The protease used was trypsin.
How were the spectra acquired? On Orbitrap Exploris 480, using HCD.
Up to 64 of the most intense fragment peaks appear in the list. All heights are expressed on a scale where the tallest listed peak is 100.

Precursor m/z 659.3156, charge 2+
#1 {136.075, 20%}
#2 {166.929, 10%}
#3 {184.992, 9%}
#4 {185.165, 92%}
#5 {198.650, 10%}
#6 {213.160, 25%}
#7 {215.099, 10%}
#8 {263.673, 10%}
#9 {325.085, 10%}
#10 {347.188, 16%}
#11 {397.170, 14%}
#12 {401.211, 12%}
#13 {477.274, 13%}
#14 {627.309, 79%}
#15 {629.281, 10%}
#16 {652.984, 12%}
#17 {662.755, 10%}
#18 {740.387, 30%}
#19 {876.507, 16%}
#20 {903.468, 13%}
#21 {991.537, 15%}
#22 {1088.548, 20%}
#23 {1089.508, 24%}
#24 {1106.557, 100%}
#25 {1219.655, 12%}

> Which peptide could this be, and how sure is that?
  EVDAYIPEPER [0.90]

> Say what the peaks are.
136.075 (Imm-Y); 397.170 (b4-H2O); 401.211 (y3); 627.309 (y5); 740.387 (y6); 1089.508 (y9)